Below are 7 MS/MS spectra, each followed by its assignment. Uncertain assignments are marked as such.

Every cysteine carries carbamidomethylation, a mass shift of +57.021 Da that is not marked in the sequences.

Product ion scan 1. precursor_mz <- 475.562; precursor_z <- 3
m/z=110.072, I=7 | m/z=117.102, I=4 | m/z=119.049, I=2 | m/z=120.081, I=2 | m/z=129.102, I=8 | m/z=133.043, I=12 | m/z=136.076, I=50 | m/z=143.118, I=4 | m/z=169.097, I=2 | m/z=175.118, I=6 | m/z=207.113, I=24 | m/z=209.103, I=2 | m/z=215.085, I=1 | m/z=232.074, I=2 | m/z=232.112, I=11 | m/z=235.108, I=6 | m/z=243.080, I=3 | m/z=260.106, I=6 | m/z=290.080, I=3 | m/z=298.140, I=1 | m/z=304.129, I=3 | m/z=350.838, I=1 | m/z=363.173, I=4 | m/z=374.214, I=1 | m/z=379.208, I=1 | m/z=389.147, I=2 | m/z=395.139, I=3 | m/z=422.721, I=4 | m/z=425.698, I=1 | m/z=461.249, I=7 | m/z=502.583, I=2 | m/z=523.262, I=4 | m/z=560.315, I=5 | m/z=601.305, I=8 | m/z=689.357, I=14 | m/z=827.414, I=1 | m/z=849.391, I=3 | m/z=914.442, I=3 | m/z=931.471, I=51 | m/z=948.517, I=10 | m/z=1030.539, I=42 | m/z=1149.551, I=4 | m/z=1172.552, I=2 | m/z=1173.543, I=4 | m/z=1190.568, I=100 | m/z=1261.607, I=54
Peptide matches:
1. YACVSSRPGQSGR (prob. 99%)
Cleavages seen: 8 of 12
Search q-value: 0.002
Organism: Nematostella vectensis
Precursor neutral mass: 1423.664 Da
Identified fragments:
m/z=110.072, I=7 <?> | m/z=117.102, I=4 <?> | m/z=119.049, I=2 <?> | m/z=120.081, I=2 <?> | m/z=129.102, I=8 <?> | m/z=133.043, I=12 <imm C(cam)> | m/z=136.076, I=50 <imm Y> | m/z=143.118, I=4 <?> | m/z=169.097, I=2 <?> | m/z=175.118, I=6 <y1+> | m/z=207.113, I=24 <a2+> | m/z=209.103, I=2 <?> | m/z=215.085, I=1 <?> | m/z=232.074, I=2 <internal-AC> | m/z=232.112, I=11 <internal-CV-CO> | m/z=235.108, I=6 <b2+> | m/z=243.080, I=3 <?> | m/z=260.106, I=6 <internal-CV> | m/z=290.080, I=3 <?> | m/z=298.140, I=1 <?> | m/z=304.129, I=3 <?> | m/z=350.838, I=1 <?> | m/z=363.173, I=4 <?> | m/z=374.214, I=1 <?> | m/z=379.208, I=1 <y7++> | m/z=389.147, I=2 <?> | m/z=395.139, I=3 <b3+> | m/z=422.721, I=4 <y8++> | m/z=425.698, I=1 <?> | m/z=461.249, I=7 <?> | m/z=502.583, I=2 <?> | m/z=523.262, I=4 <?> | m/z=560.315, I=5 <?> | m/z=601.305, I=8 <y6+> | m/z=689.357, I=14 <?> | m/z=827.414, I=1 <y8-NH3+> | m/z=849.391, I=3 <?> | m/z=914.442, I=3 <y9-NH3+> | m/z=931.471, I=51 <y9+> | m/z=948.517, I=10 <?> | m/z=1030.539, I=42 <y10+> | m/z=1149.551, I=4 <?> | m/z=1172.552, I=2 <y11-H2O+> | m/z=1173.543, I=4 <y11-NH3+> | m/z=1190.568, I=100 <y11+> | m/z=1261.607, I=54 <y12+>

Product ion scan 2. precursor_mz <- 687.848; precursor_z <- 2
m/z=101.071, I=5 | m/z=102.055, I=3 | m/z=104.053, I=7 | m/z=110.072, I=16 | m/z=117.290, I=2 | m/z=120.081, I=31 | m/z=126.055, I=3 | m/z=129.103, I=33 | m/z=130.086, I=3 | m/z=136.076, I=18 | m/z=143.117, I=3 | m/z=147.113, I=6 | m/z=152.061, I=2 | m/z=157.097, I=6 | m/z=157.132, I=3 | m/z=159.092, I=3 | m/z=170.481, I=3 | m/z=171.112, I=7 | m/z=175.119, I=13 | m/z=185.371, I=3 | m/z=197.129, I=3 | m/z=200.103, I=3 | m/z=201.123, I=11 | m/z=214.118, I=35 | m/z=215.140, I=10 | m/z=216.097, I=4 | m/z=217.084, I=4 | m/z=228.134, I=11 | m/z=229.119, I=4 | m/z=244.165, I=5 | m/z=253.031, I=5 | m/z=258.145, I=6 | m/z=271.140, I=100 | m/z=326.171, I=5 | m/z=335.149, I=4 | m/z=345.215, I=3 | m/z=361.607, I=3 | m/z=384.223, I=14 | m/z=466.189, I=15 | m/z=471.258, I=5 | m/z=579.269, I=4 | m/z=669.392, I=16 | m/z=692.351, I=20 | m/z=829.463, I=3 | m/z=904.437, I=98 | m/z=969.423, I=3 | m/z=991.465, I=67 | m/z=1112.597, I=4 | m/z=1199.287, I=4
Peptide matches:
1. (carb)-GLGLSPDLIMCR (prob. 90%)
Cleavages seen: 9 of 11
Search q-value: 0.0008
Organism: Nematostella vectensis
Precursor neutral mass: 1373.681 Da
Identified fragments:
m/z=101.071, I=5 <?> | m/z=102.055, I=3 <?> | m/z=104.053, I=7 <imm M> | m/z=110.072, I=16 <?> | m/z=117.290, I=2 <?> | m/z=120.081, I=31 <?> | m/z=126.055, I=3 <?> | m/z=129.103, I=33 <?> | m/z=130.086, I=3 <?> | m/z=136.076, I=18 <?> | m/z=143.117, I=3 <internal-LG-CO> | m/z=147.113, I=6 <?> | m/z=152.061, I=2 <?> | m/z=157.097, I=6 <?> | m/z=157.132, I=3 <?> | m/z=159.092, I=3 <?> | m/z=170.481, I=3 <?> | m/z=171.112, I=7 <internal-LG> | m/z=175.119, I=13 <y1+> | m/z=185.371, I=3 <?> | m/z=197.129, I=3 <?> | m/z=200.103, I=3 <?> | m/z=201.123, I=11 <internal-LS> | m/z=214.118, I=35 <b2+> | m/z=215.140, I=10 <?> | m/z=216.097, I=4 <?> | m/z=217.084, I=4 <?> | m/z=228.134, I=11 <?> | m/z=229.119, I=4 <internal-DL> | m/z=244.165, I=5 <?> | m/z=253.031, I=5 <?> | m/z=258.145, I=6 <internal-GLS> | m/z=271.140, I=100 <b3+> | m/z=326.171, I=5 <internal-PDL> | m/z=335.149, I=4 <y2+> | m/z=345.215, I=3 <?> | m/z=361.607, I=3 <?> | m/z=384.223, I=14 <b4+> | m/z=466.189, I=15 <y3+> | m/z=471.258, I=5 <b5+> | m/z=579.269, I=4 <y4+> | m/z=669.392, I=16 <?> | m/z=692.351, I=20 <y5+> | m/z=829.463, I=3 <?> | m/z=904.437, I=98 <y7+> | m/z=969.423, I=3 <?> | m/z=991.465, I=67 <y8+> | m/z=1112.597, I=4 <?> | m/z=1199.287, I=4 <?>

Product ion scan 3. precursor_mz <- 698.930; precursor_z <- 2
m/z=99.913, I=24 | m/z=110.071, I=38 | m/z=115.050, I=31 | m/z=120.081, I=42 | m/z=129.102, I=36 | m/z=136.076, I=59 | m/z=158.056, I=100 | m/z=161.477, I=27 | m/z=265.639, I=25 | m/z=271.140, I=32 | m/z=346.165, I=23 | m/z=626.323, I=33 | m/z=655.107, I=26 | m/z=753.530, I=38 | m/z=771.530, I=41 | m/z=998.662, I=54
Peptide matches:
1. (carb)-NLQNLLILTAIK (prob. 40%)
Precursor neutral mass: 1395.845 Da
Identified fragments:
m/z=99.913, I=24 <?> | m/z=110.071, I=38 <?> | m/z=115.050, I=31 <?> | m/z=120.081, I=42 <?> | m/z=129.102, I=36 <y1-H2O+> | m/z=136.076, I=59 <?> | m/z=158.056, I=100 <b1+> | m/z=161.477, I=27 <?> | m/z=265.639, I=25 <?> | m/z=271.140, I=32 <b2+> | m/z=346.165, I=23 <?> | m/z=626.323, I=33 <b5+> | m/z=655.107, I=26 <?> | m/z=753.530, I=38 <y7-H2O+> | m/z=771.530, I=41 <y7+> | m/z=998.662, I=54 <y9+>

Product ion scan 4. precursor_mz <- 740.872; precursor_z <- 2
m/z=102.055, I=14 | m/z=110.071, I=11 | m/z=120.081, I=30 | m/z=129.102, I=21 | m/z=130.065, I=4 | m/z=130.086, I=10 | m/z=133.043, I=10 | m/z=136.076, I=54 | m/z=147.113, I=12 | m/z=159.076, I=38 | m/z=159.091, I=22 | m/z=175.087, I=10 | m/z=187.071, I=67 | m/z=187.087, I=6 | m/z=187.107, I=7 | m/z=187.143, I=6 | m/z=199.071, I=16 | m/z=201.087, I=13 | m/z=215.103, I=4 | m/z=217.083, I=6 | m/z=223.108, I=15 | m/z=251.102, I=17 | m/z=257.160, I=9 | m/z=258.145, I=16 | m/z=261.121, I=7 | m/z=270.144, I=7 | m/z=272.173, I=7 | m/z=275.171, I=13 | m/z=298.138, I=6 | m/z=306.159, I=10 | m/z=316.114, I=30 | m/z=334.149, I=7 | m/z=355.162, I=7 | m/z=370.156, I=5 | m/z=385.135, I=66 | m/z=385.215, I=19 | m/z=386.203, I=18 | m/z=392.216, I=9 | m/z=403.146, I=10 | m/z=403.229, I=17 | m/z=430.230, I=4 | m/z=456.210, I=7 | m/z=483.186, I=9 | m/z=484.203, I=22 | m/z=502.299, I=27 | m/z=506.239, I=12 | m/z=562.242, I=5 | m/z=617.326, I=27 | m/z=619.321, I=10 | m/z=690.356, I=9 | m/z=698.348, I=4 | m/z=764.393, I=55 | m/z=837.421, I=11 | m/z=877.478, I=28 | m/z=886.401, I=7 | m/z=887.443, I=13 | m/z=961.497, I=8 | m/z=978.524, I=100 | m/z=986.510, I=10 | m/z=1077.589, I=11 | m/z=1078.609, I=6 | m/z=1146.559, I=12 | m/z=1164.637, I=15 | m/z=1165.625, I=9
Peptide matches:
1. DAESVTLFDVQQK as its M+1 isotope (prob. 99%)
Cleavages seen: 11 of 12
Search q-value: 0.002
Organism: Nematostella vectensis
Precursor neutral mass: 1479.729 Da (M+1 peak)
Identified fragments:
m/z=102.055, I=14 <imm E> | m/z=110.071, I=11 <?> | m/z=120.081, I=30 <imm F> | m/z=129.102, I=21 <y1-H2O+> | m/z=130.065, I=4 <?> | m/z=130.086, I=10 <y1-NH3+> | m/z=133.043, I=10 <?> | m/z=136.076, I=54 <?> | m/z=147.113, I=12 <y1+> | m/z=159.076, I=38 <a2+> | m/z=159.091, I=22 <?> | m/z=175.087, I=10 <?> | m/z=187.071, I=67 <b2+> | m/z=187.087, I=6 <?> | m/z=187.107, I=7 <internal-SV> | m/z=187.143, I=6 <?> | m/z=199.071, I=16 <internal-ES-H2O> | m/z=201.087, I=13 <internal-AE> | m/z=215.103, I=4 <internal-DV> | m/z=217.083, I=6 <internal-ES> | m/z=223.108, I=15 <?> | m/z=251.102, I=17 <?> | m/z=257.160, I=9 <y2-H2O+> | m/z=258.145, I=16 <y2-NH3+> | m/z=261.121, I=7 <?> | m/z=270.144, I=7 <?> | m/z=272.173, I=7 <?> | m/z=275.171, I=13 <y2+> | m/z=298.138, I=6 <?> | m/z=306.159, I=10 <?> | m/z=316.114, I=30 <b3+> | m/z=334.149, I=7 <?> | m/z=355.162, I=7 <?> | m/z=370.156, I=5 <?> | m/z=385.135, I=66 <b4-H2O+> | m/z=385.215, I=19 <?> | m/z=386.203, I=18 <y3-NH3+> | m/z=392.216, I=9 <?> | m/z=403.146, I=10 <b4+> | m/z=403.229, I=17 <y3+> | m/z=430.230, I=4 <?> | m/z=456.210, I=7 <?> | m/z=483.186, I=9 <?> | m/z=484.203, I=22 <b5-H2O+> | m/z=502.299, I=27 <y4+> | m/z=506.239, I=12 <?> | m/z=562.242, I=5 <?> | m/z=617.326, I=27 <y5+> | m/z=619.321, I=10 <?> | m/z=690.356, I=9 <?> | m/z=698.348, I=4 <?> | m/z=764.393, I=55 <y6+> | m/z=837.421, I=11 <?> | m/z=877.478, I=28 <y7+> | m/z=886.401, I=7 <?> | m/z=887.443, I=13 <?> | m/z=961.497, I=8 <y8-NH3+> | m/z=978.524, I=100 <y8+> | m/z=986.510, I=10 <?> | m/z=1077.589, I=11 <y9+> | m/z=1078.609, I=6 <?> | m/z=1146.559, I=12 <?> | m/z=1164.637, I=15 <?> | m/z=1165.625, I=9 <?>

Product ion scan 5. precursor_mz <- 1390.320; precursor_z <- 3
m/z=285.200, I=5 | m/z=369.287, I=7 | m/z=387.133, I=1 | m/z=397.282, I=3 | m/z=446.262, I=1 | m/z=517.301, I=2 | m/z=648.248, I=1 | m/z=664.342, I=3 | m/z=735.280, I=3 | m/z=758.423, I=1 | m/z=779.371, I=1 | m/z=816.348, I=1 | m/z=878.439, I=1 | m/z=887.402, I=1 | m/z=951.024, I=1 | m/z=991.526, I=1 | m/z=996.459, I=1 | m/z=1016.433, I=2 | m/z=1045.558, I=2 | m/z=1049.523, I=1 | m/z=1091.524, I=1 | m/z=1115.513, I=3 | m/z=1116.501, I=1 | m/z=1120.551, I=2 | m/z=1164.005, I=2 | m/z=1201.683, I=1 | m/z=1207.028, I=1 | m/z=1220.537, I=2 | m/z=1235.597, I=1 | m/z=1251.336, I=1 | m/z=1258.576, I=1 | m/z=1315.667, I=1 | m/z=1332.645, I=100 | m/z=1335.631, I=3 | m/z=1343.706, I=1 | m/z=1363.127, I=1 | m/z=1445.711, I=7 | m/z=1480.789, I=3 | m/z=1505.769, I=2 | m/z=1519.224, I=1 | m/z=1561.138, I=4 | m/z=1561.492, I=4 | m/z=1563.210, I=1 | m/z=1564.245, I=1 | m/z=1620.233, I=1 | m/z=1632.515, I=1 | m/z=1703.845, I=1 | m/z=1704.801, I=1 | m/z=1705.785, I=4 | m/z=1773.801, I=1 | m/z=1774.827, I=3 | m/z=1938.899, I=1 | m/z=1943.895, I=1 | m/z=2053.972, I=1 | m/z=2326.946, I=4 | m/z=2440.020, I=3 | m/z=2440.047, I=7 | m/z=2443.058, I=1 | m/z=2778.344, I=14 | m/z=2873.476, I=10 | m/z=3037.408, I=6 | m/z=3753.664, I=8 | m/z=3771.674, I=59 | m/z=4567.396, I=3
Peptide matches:
1. IVALPECFN(deam)SPYGTQYFKDYAEEIPGESSNMLAEVAK (prob. 70%)
Precursor neutral mass: 4167.938 Da
Identified fragments:
m/z=285.200, I=5 <?> | m/z=369.287, I=7 <a4+> | m/z=387.133, I=1 <internal-PEC> | m/z=397.282, I=3 <b4+> | m/z=446.262, I=1 <y4+> | m/z=517.301, I=2 <y5+> | m/z=648.248, I=1 <?> | m/z=664.342, I=3 <?> | m/z=735.280, I=3 <?> | m/z=758.423, I=1 <?> | m/z=779.371, I=1 <y15-NH3++> | m/z=816.348, I=1 <?> | m/z=878.439, I=1 <?> | m/z=887.402, I=1 <?> | m/z=951.024, I=1 <?> | m/z=991.526, I=1 <?> | m/z=996.459, I=1 <?> | m/z=1016.433, I=2 <?> | m/z=1045.558, I=2 <?> | m/z=1049.523, I=1 <y10+> | m/z=1091.524, I=1 <?> | m/z=1115.513, I=3 <b10-NH3+> | m/z=1116.501, I=1 <b19++> | m/z=1120.551, I=2 <?> | m/z=1164.005, I=2 <?> | m/z=1201.683, I=1 <?> | m/z=1207.028, I=1 <?> | m/z=1220.537, I=2 <?> | m/z=1235.597, I=1 <y12+> | m/z=1251.336, I=1 <?> | m/z=1258.576, I=1 <?> | m/z=1315.667, I=1 <?> | m/z=1332.645, I=100 <y13+> | m/z=1335.631, I=3 <?> | m/z=1343.706, I=1 <?> | m/z=1363.127, I=1 <?> | m/z=1445.711, I=7 <y14+> | m/z=1480.789, I=3 <?> | m/z=1505.769, I=2 <?> | m/z=1519.224, I=1 <y27++> | m/z=1561.138, I=4 <?> | m/z=1561.492, I=4 <?> | m/z=1563.210, I=1 <?> | m/z=1564.245, I=1 <?> | m/z=1620.233, I=1 <y29++> | m/z=1632.515, I=1 <?> | m/z=1703.845, I=1 <y16+> | m/z=1704.801, I=1 <?> | m/z=1705.785, I=4 <?> | m/z=1773.801, I=1 <y31++> | m/z=1774.827, I=3 <y17+> | m/z=1938.899, I=1 <?> | m/z=1943.895, I=1 <?> | m/z=2053.972, I=1 <?> | m/z=2326.946, I=4 <?> | m/z=2440.020, I=3 <?> | m/z=2440.047, I=7 <?> | m/z=2443.058, I=1 <?> | m/z=2778.344, I=14 <?> | m/z=2873.476, I=10 <?> | m/z=3037.408, I=6 <y27+> | m/z=3753.664, I=8 <?> | m/z=3771.674, I=59 <?> | m/z=4567.396, I=3 <?>

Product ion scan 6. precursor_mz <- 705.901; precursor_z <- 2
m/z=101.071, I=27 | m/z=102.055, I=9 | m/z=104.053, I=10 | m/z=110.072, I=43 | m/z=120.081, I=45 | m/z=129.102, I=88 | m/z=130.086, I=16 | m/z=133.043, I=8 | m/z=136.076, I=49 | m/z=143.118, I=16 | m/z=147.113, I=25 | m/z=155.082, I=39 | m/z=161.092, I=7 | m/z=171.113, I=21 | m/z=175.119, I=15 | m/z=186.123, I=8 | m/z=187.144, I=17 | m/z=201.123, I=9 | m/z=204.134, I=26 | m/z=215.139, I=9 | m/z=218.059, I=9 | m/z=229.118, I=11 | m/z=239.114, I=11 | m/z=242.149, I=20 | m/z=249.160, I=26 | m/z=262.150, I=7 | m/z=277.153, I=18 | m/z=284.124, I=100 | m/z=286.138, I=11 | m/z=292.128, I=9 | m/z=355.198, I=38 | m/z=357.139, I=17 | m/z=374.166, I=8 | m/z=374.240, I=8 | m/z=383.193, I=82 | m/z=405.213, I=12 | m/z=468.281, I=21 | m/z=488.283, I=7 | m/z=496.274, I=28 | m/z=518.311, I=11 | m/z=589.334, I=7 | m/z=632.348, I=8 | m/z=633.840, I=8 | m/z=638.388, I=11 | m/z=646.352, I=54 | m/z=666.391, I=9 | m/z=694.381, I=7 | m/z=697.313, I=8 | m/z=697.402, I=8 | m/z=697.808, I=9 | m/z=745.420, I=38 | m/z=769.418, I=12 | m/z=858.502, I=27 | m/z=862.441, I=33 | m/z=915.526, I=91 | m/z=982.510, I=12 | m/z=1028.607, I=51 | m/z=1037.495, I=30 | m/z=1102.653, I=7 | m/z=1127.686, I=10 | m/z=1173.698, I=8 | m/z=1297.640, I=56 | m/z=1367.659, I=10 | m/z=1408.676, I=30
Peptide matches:
1. (carb)-EIPILVATDVAAR (prob. 35%)
Precursor neutral mass: 1409.787 Da
Identified fragments:
m/z=101.071, I=27 <?> | m/z=102.055, I=9 <imm E> | m/z=104.053, I=10 <?> | m/z=110.072, I=43 <?> | m/z=120.081, I=45 <?> | m/z=129.102, I=88 <?> | m/z=130.086, I=16 <?> | m/z=133.043, I=8 <?> | m/z=136.076, I=49 <?> | m/z=143.118, I=16 <?> | m/z=147.113, I=25 <?> | m/z=155.082, I=39 <?> | m/z=161.092, I=7 <?> | m/z=171.113, I=21 <?> | m/z=175.119, I=15 <y1+> | m/z=186.123, I=8 <?> | m/z=187.144, I=17 <?> | m/z=201.123, I=9 <?> | m/z=204.134, I=26 <?> | m/z=215.139, I=9 <?> | m/z=218.059, I=9 <?> | m/z=229.118, I=11 <?> | m/z=239.114, I=11 <?> | m/z=242.149, I=20 <internal-VAA> | m/z=249.160, I=26 <?> | m/z=262.150, I=7 <?> | m/z=277.153, I=18 <?> | m/z=284.124, I=100 <?> | m/z=286.138, I=11 <b2+> | m/z=292.128, I=9 <?> | m/z=355.198, I=38 <a3+> | m/z=357.139, I=17 <?> | m/z=374.166, I=8 <?> | m/z=374.240, I=8 <?> | m/z=383.193, I=82 <b3+> | m/z=405.213, I=12 <?> | m/z=468.281, I=21 <a4+> | m/z=488.283, I=7 <?> | m/z=496.274, I=28 <b4+> | m/z=518.311, I=11 <?> | m/z=589.334, I=7 <?> | m/z=632.348, I=8 <y6+> | m/z=633.840, I=8 <?> | m/z=638.388, I=11 <?> | m/z=646.352, I=54 <?> | m/z=666.391, I=9 <?> | m/z=694.381, I=7 <?> | m/z=697.313, I=8 <?> | m/z=697.402, I=8 <parent-NH3++> | m/z=697.808, I=9 <?> | m/z=745.420, I=38 <?> | m/z=769.418, I=12 <?> | m/z=858.502, I=27 <?> | m/z=862.441, I=33 <?> | m/z=915.526, I=91 <y9+> | m/z=982.510, I=12 <?> | m/z=1028.607, I=51 <y10+> | m/z=1037.495, I=30 <?> | m/z=1102.653, I=7 <?> | m/z=1127.686, I=10 <?> | m/z=1173.698, I=8 <?> | m/z=1297.640, I=56 <?> | m/z=1367.659, I=10 <?> | m/z=1408.676, I=30 <?>

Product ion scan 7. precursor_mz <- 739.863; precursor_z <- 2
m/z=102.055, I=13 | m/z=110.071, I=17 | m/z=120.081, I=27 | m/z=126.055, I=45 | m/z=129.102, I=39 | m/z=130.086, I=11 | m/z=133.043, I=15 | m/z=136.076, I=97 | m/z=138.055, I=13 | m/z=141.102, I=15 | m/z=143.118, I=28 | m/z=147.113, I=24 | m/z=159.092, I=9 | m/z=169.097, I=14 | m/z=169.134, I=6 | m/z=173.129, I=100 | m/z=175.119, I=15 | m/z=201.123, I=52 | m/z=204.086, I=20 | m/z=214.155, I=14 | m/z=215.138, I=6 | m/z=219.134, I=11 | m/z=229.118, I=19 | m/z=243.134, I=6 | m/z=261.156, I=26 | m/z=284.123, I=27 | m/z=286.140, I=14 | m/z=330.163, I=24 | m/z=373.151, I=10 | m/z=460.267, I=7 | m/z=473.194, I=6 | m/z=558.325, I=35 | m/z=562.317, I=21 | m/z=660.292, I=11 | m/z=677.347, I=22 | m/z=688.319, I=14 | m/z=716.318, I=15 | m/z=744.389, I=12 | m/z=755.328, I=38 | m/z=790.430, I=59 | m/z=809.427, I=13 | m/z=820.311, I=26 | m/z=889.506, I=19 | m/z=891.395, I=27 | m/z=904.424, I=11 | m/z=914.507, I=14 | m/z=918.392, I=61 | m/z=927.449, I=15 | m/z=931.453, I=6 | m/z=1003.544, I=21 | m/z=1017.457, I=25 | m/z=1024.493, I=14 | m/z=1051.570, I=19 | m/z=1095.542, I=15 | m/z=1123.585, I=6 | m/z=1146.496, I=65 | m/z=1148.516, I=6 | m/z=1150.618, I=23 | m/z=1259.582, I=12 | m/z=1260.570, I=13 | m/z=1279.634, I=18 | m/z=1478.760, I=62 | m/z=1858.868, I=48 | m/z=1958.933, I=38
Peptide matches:
1. HGMFPANYVEIIS as its M+1 isotope (prob. 99%)
Cleavages seen: 6 of 12
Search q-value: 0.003
Organism: Nematostella vectensis
Precursor neutral mass: 1477.711 Da (M+1 peak)
Identified fragments:
m/z=102.055, I=13 <imm E> | m/z=110.071, I=17 <imm H> | m/z=120.081, I=27 <imm F> | m/z=126.055, I=45 <?> | m/z=129.102, I=39 <?> | m/z=130.086, I=11 <?> | m/z=133.043, I=15 <?> | m/z=136.076, I=97 <imm Y> | m/z=138.055, I=13 <?> | m/z=141.102, I=15 <?> | m/z=143.118, I=28 <?> | m/z=147.113, I=24 <?> | m/z=159.092, I=9 <?> | m/z=169.097, I=14 <?> | m/z=169.134, I=6 <?> | m/z=173.129, I=100 <?> | m/z=175.119, I=15 <?> | m/z=201.123, I=52 <y2-H2O+> | m/z=204.086, I=20 <?> | m/z=214.155, I=14 <?> | m/z=215.138, I=6 <?> | m/z=219.134, I=11 <y2+> | m/z=229.118, I=19 <?> | m/z=243.134, I=6 <?> | m/z=261.156, I=26 <?> | m/z=284.123, I=27 <?> | m/z=286.140, I=14 <?> | m/z=330.163, I=24 <?> | m/z=373.151, I=10 <?> | m/z=460.267, I=7 <?> | m/z=473.194, I=6 <b4+> | m/z=558.325, I=35 <?> | m/z=562.317, I=21 <?> | m/z=660.292, I=11 <?> | m/z=677.347, I=22 <?> | m/z=688.319, I=14 <?> | m/z=716.318, I=15 <?> | m/z=744.389, I=12 <?> | m/z=755.328, I=38 <b7+> | m/z=790.430, I=59 <?> | m/z=809.427, I=13 <?> | m/z=820.311, I=26 <?> | m/z=889.506, I=19 <?> | m/z=891.395, I=27 <?> | m/z=904.424, I=11 <?> | m/z=914.507, I=14 <?> | m/z=918.392, I=61 <b8+> | m/z=927.449, I=15 <?> | m/z=931.453, I=6 <?> | m/z=1003.544, I=21 <?> | m/z=1017.457, I=25 <b9+> | m/z=1024.493, I=14 <?> | m/z=1051.570, I=19 <?> | m/z=1095.542, I=15 <?> | m/z=1123.585, I=6 <?> | m/z=1146.496, I=65 <b10+> | m/z=1148.516, I=6 <?> | m/z=1150.618, I=23 <?> | m/z=1259.582, I=12 <b11+> | m/z=1260.570, I=13 <?> | m/z=1279.634, I=18 <?> | m/z=1478.760, I=62 <?> | m/z=1858.868, I=48 <?> | m/z=1958.933, I=38 <?>

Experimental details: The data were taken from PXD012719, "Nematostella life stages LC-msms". Source species: Nematostella vectensis. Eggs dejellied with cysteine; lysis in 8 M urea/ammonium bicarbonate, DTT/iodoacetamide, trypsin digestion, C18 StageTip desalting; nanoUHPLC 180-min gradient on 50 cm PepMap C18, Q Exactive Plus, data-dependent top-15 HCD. The peptides come from proteins digested with trypsin. Note that fragments of known charge are reported as if singly charged.